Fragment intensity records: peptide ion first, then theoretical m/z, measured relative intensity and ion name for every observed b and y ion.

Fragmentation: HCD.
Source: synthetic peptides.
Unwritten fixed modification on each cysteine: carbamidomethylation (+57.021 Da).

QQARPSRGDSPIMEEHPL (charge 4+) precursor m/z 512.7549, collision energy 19
229.15 = 12 y2
257.12 = 2 b2
312.65 = 3 y5++
332.84 = 3 b9+++
361.85 = 7 b10+++
366.21 = 4 y3
378.17 = 30 y6++
394.20 = 28 b11+++
431.89 = 28 b12+++
475.57 = 5 b13+++
489.90 = 2 y13+++
498.75 = 3 b9++
518.59 = 5 b14+++
542.27 = 60 b10++
561.60 = 2 b15+++
590.79 = 5 b11++
597.97 = 8 y16+++
607.29 = 13 b16+++
624.30 = 46 y5
639.64 = 2 b17+++
640.65 = 2 y17+++
647.34 = 100 b12++
712.86 = 11 b13++
734.35 = 2 y13++
755.34 = 89 y6
841.90 = 3 b15++
868.42 = 4 y7
1052.51 = 2 y9

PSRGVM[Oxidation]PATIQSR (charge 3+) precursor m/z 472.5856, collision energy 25
175.12 = 2 y1
185.09 = 1 b2
249.15 = 5 b5++
252.15 = 2 y4++
262.15 = 3 y2
302.67 = 2 y5++
322.66 = 98 b6++
341.19 = 1 b3
371.19 = 26 b7++
386.72 = 23 y7++
390.21 = 15 y3
398.21 = 1 b4
406.71 = 46 b8++
457.23 = 9 b9++
460.24 = 3 y8++
497.28 = 11 b5
503.29 = 20 y4
513.77 = 1 b10++
577.80 = 1 b11++
604.34 = 100 y5
616.33 = 2 y11++
621.32 = 1 b12++
644.32 = 35 b6
659.85 = 10 y12++
675.38 = 8 y6
772.43 = 49 y7
812.41 = 2 b8
913.46 = 1 b9

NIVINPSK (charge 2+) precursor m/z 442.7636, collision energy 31
147.11 = 8 y1
228.13 = 37 b2
234.14 = 9 y2
279.67 = 1 y5++
327.20 = 17 b3
329.20 = 1 y6++
331.20 = 99 y3
385.74 = 1 y7++
445.24 = 38 y4
558.32 = 46 y5
657.39 = 100 y6
770.48 = 2 y7

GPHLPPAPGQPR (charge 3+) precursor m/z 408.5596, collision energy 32
155.08 = 7 b2
175.12 = 9 y1
251.64 = 15 b5++
272.17 = 15 y2
277.66 = 44 y5++
292.14 = 12 b3
300.17 = 9 b6++
400.23 = 8 y3
405.22 = 11 b4
457.25 = 41 y4
502.28 = 24 b5
554.30 = 100 y5
625.34 = 6 y6
670.37 = 8 b7

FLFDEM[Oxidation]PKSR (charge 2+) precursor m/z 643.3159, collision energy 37
175.12 = 17 y1
261.16 = 65 b2
262.15 = 18 y2
317.67 = 5 y5++
382.19 = 11 y6++
390.25 = 4 y3
439.71 = 12 y7++
487.30 = 100 y4
513.24 = 22 y8++
523.26 = 3 b4
569.78 = 8 y9++
634.33 = 19 y5
763.38 = 27 y6
878.40 = 37 y7
1025.47 = 43 y8
1138.56 = 4 y9

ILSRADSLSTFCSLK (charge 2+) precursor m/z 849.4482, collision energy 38
147.11 = 100 y1
227.18 = 23 b2
260.20 = 48 y2
347.23 = 55 y3
428.75 = 13 b8++
507.26 = 28 y4
656.37 = 68 b6
743.40 = 35 b7
842.41 = 16 y7
856.49 = 47 b8
943.52 = 32 b9
1044.57 = 62 b10
1157.55 = 11 y10
1191.64 = 41 b11
1438.70 = 21 b13

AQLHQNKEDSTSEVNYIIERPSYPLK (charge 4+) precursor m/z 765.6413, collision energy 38
147.11 = 74 y1
200.10 = 100 b2
260.20 = 22 y2
313.19 = 17 b3
357.25 = 58 y3
450.25 = 24 b4
475.25 = 7 b8++
520.31 = 8 y4
532.76 = 12 b9++
561.26 = 5 b15+++
578.30 = 20 b5
626.80 = 5 b11++
689.89 = 5 y11++
692.35 = 20 b6
704.40 = 17 y6
734.84 = 12 b13++
747.37 = 9 y19+++
784.37 = 4 b14++
820.44 = 6 b7
841.39 = 7 b15++
860.50 = 27 y7
989.54 = 30 y8
1064.51 = 6 b9
1102.63 = 67 y9
1215.71 = 39 y10
1378.77 = 21 y11
1492.82 = 19 y12

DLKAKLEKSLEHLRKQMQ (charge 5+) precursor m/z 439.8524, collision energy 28
147.08 = 100 y1
229.12 = 20 b2
428.25 = 20 b4
470.76 = 64 y7++
535.28 = 27 y8++
547.30 = 52 y13+++
613.68 = 24 y15+++
635.34 = 52 y10++
656.38 = 27 y16+++

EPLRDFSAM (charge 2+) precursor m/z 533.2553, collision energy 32
150.06 = 100 y1
221.10 = 26 y2
308.13 = 2 y3
468.73 = 1 y8++
496.29 = 3 b4
611.31 = 3 b5
726.32 = 6 y6
758.38 = 3 b6
839.41 = 5 y7
845.42 = 12 b7
916.45 = 16 b8
936.46 = 2 y8

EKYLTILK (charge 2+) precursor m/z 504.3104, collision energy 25
147.11 = 36 y1
258.14 = 8 b2
260.20 = 34 y2
373.28 = 11 y3
421.21 = 11 b3
439.79 = 21 y7++
474.33 = 35 y4
534.29 = 2 b4
587.41 = 30 y5
748.42 = 9 b6
750.48 = 100 y6
861.51 = 8 b7

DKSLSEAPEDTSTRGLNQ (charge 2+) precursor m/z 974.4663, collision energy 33
147.08 = 3 y1
244.13 = 30 b2
261.12 = 4 y2
331.16 = 24 b3
444.25 = 14 b4
531.28 = 4 b5
587.33 = 3 y5
609.29 = 6 y11++
644.81 = 1 y12++
660.32 = 11 b6
688.37 = 4 y6
731.36 = 20 b7
775.41 = 8 y7
787.87 = 1 b15++
844.41 = 3 b16++
876.45 = 31 y8
901.43 = 3 b17++
916.95 = 5 y17++
957.45 = 4 b9
991.48 = 10 y9
1072.48 = 4 b10
1120.52 = 5 y10
1173.53 = 2 b11
1217.58 = 100 y11
1288.61 = 32 y12
1417.66 = 10 y13
1504.69 = 13 y14
1617.77 = 1 y15

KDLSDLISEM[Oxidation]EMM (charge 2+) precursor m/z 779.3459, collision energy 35
150.06 = 63 y1
244.13 = 19 b2
281.10 = 40 y2
357.21 = 32 b3
393.22 = 19 b7++
444.25 = 13 b4
557.18 = 7 y4
559.27 = 37 b5
574.78 = 5 b10++
672.36 = 62 b6
785.44 = 100 b7
872.47 = 14 b8
1001.51 = 33 b9
1148.55 = 14 b10
1277.59 = 15 b11

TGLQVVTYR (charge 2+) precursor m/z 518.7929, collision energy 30
159.08 = 25 b2
175.12 = 21 y1
269.65 = 5 y4++
272.16 = 24 b3
338.18 = 10 y2
383.22 = 5 y6++
400.22 = 25 b4
439.23 = 40 y3
439.76 = 8 y7++
499.29 = 18 b5
538.30 = 91 y4
637.37 = 100 y5
765.43 = 81 y6
878.51 = 9 y7
935.53 = 7 y8